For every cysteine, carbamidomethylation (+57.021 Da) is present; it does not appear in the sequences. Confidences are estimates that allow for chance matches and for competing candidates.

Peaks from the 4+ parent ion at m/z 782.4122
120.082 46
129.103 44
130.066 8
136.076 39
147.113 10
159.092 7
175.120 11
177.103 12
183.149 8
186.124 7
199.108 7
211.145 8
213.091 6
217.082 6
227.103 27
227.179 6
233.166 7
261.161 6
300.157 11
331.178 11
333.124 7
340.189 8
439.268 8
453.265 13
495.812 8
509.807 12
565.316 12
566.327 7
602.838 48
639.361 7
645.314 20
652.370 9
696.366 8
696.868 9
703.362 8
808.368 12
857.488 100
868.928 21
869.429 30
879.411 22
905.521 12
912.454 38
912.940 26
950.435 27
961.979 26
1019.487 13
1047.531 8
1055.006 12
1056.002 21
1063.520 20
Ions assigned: 120.08 immonium F, 175.12 y1, 186.12 GK internal, 217.08 SE internal, 300.16 LDA internal, 340.19 b3-NH3, 453.27 b9++, 509.81 b10++, 565.32 b5, 602.84 b12++, 652.37 b13++, 696.37 y13++, 696.87 y13++ isotope, 857.49 y8, 868.93 y16++, 869.43 y16++ isotope, 905.52 b9, 912.45 y17++, 961.98 y18++, 1019.49 y19++, 1055.01 y20++
Peptide call: KLDAHLGGLLADVSSEEDFSGKPGQSTVLR
Estimated confidence: probable, 90%
Formula: C135H220N38O47; Share of listed intensity explained: 52%; Bonds covered: 10 of 29; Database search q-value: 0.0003; Measured neutral mass: 3125.620 Da

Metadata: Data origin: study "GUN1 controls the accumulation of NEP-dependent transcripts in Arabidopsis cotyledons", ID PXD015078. Source species: Arabidopsis thaliana. Experimental condition: strain: Col-0; genotype: wild type; material: seedlings (cotyledons); treatment: none (no lincomycin); time: 6 days after sowing; extract: soluble protein fraction. Digestion enzyme: trypsin. Measured on Q Exactive.